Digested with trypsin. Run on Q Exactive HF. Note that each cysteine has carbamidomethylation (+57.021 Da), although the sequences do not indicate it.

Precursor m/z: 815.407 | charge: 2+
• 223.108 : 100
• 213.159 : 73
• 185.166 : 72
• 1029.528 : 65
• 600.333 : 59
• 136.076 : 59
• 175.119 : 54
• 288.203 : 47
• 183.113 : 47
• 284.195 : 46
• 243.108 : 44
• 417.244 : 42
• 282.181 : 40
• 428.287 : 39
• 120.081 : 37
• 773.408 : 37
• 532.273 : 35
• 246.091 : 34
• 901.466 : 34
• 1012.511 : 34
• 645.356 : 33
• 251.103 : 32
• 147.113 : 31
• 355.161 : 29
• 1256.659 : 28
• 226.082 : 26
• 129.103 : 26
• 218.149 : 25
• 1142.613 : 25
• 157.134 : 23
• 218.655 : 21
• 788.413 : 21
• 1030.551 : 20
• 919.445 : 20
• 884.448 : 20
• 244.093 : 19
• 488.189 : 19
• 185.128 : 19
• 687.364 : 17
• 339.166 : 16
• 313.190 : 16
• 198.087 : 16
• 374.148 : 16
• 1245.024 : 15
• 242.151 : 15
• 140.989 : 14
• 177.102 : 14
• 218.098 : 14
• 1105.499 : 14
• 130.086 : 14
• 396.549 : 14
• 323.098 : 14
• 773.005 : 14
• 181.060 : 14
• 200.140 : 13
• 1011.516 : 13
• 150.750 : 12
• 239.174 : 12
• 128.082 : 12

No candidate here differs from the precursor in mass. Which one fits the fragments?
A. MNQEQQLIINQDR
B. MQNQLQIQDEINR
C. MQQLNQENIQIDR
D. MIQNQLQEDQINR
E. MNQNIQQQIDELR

E (MNQNIQQQIDELR). Compare the matched b and y ions: 4 for A, 3 for B, 1 for C, 1 for D and 13 for E.

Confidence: 99%
Peaks accounted for: 175.119 = y1; 218.098 = a2; 246.091 = b2; 288.203 = y2; 374.148 = b3; 417.244 = y3; 488.189 = b4; 532.273 = y4; 645.356 = y5; 773.408 = y6; 884.448 = y7-NH3; 901.466 = y7; 1011.516 = y8-H2O; 1012.511 = y8-NH3; 1029.528 = y8; 1142.613 = y9; 1256.659 = y10
Probable co-eluting peptide: VIALQADMTSPEQVK [z=2] - 147.113 = y1; 213.159 = b2; 284.195 = b3; 600.333 = y5; 687.364 = y6; 788.413 = y7